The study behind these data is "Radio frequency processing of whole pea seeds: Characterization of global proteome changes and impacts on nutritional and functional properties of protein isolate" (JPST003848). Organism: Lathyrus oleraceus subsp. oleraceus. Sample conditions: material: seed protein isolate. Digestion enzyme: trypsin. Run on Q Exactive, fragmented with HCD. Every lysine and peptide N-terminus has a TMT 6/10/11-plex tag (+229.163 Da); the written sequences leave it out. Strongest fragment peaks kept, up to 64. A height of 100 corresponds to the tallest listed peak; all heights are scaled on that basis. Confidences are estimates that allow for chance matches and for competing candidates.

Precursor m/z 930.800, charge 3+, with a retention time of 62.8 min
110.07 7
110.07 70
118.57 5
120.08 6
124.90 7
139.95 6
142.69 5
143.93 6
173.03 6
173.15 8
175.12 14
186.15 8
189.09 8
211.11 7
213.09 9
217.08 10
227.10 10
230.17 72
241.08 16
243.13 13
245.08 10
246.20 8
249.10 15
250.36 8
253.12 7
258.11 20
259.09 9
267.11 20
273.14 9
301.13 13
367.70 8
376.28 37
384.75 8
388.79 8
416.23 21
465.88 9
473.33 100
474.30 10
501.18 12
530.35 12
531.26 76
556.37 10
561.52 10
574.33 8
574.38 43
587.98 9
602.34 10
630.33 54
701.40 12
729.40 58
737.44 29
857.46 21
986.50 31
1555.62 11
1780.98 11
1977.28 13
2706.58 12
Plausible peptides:
1) GEDVVQEIEEVDTDEHYTPK | very high, 99%
Modifications: only the fixed ones
Formula: C115[13C]8H190N26[15N]2O45
Explained intensity: 75%
Bond coverage: 10 of 19
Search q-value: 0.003
From protein: Peptidyl-prolyl cis-trans isomerase (KIW84_064893, A0A9D5A9N6)
Taxon: Pisum sativum
Precursor neutral mass: 2789.378 Da
Peak identities: 473.33: y2, 531.26: b3, 230.17: intact tag, 110.07: immonium H, 729.40: b5, 630.33: b4, 574.38: y3, 376.28: y1, 986.50: b7, 737.44: y4, 857.46: b6, 416.23: b2, 267.11: EH internal, 258.11: QE internal, 241.08: EE-18 internal, 249.10: EH-18 internal, 301.13: HY internal, 243.13: EI internal, 701.40: a5, 556.37: y3-18, 602.34: a4, 217.08: DT internal, 245.08: ED internal, 273.14: HY-28 internal, 259.09: EE internal, 189.09: DT-28 internal